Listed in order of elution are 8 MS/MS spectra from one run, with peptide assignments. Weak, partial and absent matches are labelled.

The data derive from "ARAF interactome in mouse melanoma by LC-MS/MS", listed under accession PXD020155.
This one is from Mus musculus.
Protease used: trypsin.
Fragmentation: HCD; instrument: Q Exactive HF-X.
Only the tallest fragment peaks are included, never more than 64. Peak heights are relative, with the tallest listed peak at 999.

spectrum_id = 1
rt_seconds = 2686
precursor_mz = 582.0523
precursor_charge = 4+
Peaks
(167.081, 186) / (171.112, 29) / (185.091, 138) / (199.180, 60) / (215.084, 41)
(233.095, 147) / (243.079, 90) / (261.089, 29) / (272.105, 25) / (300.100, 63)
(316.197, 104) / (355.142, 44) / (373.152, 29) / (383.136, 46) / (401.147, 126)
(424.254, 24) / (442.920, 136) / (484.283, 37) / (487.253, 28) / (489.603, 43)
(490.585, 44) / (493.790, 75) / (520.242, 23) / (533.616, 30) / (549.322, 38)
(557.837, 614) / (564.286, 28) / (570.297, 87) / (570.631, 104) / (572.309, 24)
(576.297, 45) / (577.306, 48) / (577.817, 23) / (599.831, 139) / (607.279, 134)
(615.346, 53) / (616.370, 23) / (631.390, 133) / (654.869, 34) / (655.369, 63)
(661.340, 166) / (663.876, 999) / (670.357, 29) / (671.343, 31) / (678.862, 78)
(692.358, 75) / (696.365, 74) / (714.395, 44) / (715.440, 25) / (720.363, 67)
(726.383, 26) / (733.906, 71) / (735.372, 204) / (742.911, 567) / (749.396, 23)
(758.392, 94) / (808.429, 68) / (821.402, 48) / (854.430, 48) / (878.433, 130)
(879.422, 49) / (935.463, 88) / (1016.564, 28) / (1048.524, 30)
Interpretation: ELRGVPNHIHMGAGPPPQFNR as its M+1 isotope, probability 0.90
Theoretical neutral mass: 2323.1756 Da
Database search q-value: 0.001
Fragment assignments:
m/z 490.585: b14+++
m/z 564.286: y4
m/z 661.340: y5
m/z 671.343: b12++
m/z 735.372: b14++
m/z 749.396: b7-NH3
m/z 758.392: y6
m/z 1016.564: b9

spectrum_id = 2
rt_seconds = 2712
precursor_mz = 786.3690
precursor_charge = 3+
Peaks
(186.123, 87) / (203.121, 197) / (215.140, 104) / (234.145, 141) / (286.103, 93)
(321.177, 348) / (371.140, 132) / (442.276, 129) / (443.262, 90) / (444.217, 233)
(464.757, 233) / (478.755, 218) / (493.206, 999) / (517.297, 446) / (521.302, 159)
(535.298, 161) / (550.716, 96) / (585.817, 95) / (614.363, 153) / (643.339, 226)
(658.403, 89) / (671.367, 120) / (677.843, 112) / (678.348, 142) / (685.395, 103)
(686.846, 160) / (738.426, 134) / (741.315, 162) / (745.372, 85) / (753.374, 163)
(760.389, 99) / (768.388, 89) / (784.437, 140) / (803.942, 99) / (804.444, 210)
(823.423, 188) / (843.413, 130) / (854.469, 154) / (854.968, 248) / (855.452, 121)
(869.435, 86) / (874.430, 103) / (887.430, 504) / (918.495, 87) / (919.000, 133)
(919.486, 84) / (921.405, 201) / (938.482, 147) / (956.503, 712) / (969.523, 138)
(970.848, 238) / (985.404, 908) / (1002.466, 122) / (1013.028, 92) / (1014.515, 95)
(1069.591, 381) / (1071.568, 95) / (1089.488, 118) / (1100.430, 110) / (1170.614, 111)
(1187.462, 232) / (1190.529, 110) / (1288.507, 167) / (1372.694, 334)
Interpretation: GKEKEVDGLLTSDPM(ox)GS(ph)PVSSK, probability 0.85; GKEKEVDGLLTSDP(ox)MGS(ph)PVSSK, probability 0.15
The peaks do not settle the modification site.
Theoretical neutral mass: 2356.0869 Da
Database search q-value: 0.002
Fragment assignments for the leading candidate:
m/z 186.123: b2
m/z 215.140: internal LT
m/z 234.145: y2
m/z 321.177: y3
m/z 443.262: b4
m/z 444.217: y9-H3PO4++
m/z 478.755: b9++
m/z 493.206: y9++
m/z 517.297: y5
m/z 535.298: b10++
m/z 550.716: y10++
m/z 585.817: b11++
m/z 643.339: y7-H3PO4
m/z 671.367: b6
m/z 677.843: b13-H2O++
m/z 678.348: b13-H2O++ isotope
m/z 686.846: b13++
m/z 741.315: y7
m/z 768.388: b7-H2O
m/z 843.413: b8
m/z 887.430: y9-H3PO4
m/z 921.405: y9-CH4SO
m/z 938.482: b9-H2O
m/z 956.503: b9
m/z 985.404: y9
m/z 1069.591: b10
m/z 1089.488: y11-H3PO4
m/z 1100.430: y10
m/z 1187.462: y11
m/z 1190.529: y12-H3PO4
m/z 1288.507: y12
m/z 1372.694: b13

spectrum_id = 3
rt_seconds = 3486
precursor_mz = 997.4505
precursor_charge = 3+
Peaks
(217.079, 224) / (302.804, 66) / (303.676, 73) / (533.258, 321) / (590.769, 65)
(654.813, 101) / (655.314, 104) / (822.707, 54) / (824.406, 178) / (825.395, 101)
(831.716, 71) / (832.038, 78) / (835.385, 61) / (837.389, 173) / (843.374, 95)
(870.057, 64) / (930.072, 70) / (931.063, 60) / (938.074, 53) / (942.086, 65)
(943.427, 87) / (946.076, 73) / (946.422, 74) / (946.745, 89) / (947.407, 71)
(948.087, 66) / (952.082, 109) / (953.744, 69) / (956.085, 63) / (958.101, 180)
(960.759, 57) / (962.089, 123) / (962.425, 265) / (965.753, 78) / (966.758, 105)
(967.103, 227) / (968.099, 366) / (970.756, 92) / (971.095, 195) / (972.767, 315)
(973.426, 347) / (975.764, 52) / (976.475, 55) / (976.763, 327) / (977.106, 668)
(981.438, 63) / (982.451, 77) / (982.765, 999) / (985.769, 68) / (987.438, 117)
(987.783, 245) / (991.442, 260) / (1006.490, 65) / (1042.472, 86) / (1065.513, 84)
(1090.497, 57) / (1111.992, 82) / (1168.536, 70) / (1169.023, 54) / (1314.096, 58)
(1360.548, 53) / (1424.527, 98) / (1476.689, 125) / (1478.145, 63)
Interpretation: TTYDSSLSSYTVPLEKDNSEEFRQR with a calcium ion in place of two protons (+37.947 Da); the site is not settled, probability 0.40; anything else, probability 0.60
Fragment assignments:
m/z 303.676: y4++
m/z 533.258: y8++
m/z 590.769: y9++
m/z 654.813: y10++
m/z 655.314: y10++ isotope
m/z 843.374: y13++
m/z 930.072: y23+++
m/z 943.427: y15++
m/z 991.442: precursor-H2O+++
m/z 1065.513: y8
m/z 1111.992: y18++
m/z 1168.536: y19++

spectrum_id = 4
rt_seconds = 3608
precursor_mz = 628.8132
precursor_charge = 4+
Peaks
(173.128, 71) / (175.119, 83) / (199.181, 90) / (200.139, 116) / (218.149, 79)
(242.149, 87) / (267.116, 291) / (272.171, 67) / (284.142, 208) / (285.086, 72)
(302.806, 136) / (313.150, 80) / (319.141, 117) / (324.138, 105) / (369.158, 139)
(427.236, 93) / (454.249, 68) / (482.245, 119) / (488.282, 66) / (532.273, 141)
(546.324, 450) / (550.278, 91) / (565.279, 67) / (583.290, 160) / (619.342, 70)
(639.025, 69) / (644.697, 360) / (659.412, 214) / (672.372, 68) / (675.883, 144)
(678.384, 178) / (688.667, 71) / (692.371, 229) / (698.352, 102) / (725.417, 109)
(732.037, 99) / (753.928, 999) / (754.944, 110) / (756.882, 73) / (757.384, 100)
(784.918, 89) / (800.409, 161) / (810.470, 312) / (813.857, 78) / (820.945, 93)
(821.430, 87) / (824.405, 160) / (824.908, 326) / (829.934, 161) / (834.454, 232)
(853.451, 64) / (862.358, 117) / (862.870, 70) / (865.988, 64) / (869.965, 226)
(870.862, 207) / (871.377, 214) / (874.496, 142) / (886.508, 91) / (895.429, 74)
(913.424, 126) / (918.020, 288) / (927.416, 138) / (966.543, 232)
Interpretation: unknown

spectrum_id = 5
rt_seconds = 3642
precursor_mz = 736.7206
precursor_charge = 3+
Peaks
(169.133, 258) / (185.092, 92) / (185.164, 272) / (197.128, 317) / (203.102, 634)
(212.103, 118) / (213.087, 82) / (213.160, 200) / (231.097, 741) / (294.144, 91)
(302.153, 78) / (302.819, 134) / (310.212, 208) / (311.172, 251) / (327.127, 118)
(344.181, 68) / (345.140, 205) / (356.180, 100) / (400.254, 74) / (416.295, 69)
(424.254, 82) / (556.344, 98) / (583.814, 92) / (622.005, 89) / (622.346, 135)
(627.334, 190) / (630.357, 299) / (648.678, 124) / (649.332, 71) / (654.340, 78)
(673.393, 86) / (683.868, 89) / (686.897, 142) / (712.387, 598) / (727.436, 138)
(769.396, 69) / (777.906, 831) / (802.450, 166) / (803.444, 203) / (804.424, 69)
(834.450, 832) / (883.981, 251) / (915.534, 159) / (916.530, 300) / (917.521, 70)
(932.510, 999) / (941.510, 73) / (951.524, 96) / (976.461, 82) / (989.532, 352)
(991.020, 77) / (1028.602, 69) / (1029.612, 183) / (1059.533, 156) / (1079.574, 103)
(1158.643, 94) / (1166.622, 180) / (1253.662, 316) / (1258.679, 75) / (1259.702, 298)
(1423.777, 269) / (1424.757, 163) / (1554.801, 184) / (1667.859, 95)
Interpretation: TENPVIMGLSSQN(-nh3)GQLRGPVK, probability 0.40; TENPVIMGLSSQNGQ(-nh3)LRGPVK, probability 0.20; TENPVIMGLSSQ(-nh3)NGQLRGPVK, probability 0.10; anything else, probability 0.30
The peaks do not settle the modification site.
Fragment assignments for the leading candidate:
m/z 169.133: internal PV-CO
m/z 185.164: internal VI-CO
m/z 197.128: internal PV
m/z 203.102: a2
m/z 212.103: internal NP
m/z 213.087: b2-H2O
m/z 213.160: internal VI
m/z 231.097: b2
m/z 302.153: internal IMG
m/z 310.212: internal PVI
m/z 311.172: internal NPV
m/z 327.127: b3-H2O
m/z 345.140: b3
m/z 400.254: y4
m/z 424.254: internal NPVI
m/z 583.814: y11++
m/z 622.005: y18+++
m/z 627.334: y12++
m/z 654.340: b6
m/z 683.868: y13++
m/z 712.387: y14++
m/z 769.396: y15-NH3++
m/z 777.906: y15++
m/z 834.450: y16++
m/z 883.981: y17++
m/z 932.510: y18++
m/z 951.524: y9
m/z 989.532: y19++
m/z 1166.622: y11
m/z 1253.662: y12
m/z 1423.777: y14
m/z 1554.801: y15
m/z 1667.859: y16

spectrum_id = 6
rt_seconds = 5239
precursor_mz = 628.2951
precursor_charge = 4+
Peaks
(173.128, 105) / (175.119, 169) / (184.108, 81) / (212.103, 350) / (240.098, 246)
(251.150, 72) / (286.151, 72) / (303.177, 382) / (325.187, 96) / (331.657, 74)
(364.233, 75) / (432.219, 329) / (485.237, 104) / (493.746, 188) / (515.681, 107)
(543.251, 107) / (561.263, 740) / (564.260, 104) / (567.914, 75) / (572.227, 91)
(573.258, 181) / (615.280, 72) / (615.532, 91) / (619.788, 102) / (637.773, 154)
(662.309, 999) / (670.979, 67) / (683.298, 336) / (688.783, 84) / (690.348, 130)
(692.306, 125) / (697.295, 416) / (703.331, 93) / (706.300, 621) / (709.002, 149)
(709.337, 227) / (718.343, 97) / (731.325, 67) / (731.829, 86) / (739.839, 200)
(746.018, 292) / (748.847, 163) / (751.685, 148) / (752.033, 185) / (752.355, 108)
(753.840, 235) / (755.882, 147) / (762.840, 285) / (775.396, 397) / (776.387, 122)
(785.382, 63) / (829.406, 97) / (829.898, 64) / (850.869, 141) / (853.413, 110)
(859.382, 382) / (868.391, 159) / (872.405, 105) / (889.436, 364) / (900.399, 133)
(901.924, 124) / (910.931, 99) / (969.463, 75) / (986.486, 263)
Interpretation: unassigned

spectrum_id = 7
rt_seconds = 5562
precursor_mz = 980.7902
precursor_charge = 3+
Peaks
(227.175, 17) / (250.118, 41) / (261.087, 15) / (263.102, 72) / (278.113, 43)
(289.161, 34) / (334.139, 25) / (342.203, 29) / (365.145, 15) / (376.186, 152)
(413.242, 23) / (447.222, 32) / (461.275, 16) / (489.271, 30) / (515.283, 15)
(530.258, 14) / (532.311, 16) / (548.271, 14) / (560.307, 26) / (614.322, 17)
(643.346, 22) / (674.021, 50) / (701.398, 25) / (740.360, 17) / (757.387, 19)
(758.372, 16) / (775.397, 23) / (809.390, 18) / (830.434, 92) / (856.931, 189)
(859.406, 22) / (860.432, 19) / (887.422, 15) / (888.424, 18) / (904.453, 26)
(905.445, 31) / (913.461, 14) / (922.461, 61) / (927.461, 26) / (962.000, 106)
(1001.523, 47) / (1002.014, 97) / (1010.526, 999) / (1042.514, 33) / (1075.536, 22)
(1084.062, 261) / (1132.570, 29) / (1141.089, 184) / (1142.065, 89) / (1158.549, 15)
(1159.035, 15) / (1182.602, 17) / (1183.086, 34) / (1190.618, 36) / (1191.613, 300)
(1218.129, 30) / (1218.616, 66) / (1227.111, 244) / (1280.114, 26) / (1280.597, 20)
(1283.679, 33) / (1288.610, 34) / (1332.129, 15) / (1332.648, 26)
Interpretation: NYSPYYNTIDDLKDQIVDLTVGNNK and a calcium ion in place of two protons (+37.947 Da), position not fixed by the fragments, probability 0.40; anything else, probability 0.60
Fragment assignments:
m/z 250.118: a2
m/z 261.087: b2-NH3
m/z 278.113: b2
m/z 365.145: b3
m/z 614.322: y6-H2O
m/z 859.406: y22+++
m/z 888.424: y23+++
m/z 1158.549: y20++
m/z 1288.610: y22++
m/z 1332.129: y23++

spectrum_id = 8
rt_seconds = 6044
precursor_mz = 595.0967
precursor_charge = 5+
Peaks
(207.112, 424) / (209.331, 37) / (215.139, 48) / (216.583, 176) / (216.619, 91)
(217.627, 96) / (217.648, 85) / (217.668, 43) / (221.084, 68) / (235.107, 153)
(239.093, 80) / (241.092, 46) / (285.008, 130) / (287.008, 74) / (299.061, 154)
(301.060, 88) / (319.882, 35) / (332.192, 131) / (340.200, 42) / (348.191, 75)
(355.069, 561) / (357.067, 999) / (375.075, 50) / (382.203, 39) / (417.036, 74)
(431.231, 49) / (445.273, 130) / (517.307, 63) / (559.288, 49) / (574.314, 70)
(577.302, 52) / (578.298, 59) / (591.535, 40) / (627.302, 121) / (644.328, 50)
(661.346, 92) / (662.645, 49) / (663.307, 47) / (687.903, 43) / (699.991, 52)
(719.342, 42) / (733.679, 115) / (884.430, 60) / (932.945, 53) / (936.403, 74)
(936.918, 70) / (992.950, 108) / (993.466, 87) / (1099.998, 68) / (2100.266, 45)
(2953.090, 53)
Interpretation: SFLTQPVTLLDIYTHWQQTSELGQK and a calcium ion in place of two protons (+37.947 Da), position not fixed by the fragments, probability 0.90
Fragment assignments:
m/z 207.112: a2
m/z 235.107: b2
m/z 332.192: y3
m/z 348.191: b3
m/z 431.231: b4-H2O
m/z 445.273: y4
m/z 559.288: b5-H2O
m/z 574.314: y5
m/z 577.302: b5
m/z 644.328: y6-NH3
m/z 661.346: y6
m/z 699.991: y17+++
m/z 733.679: y18+++
m/z 884.430: b15++
m/z 936.403: y15++
m/z 992.950: y16++
m/z 1099.998: y18++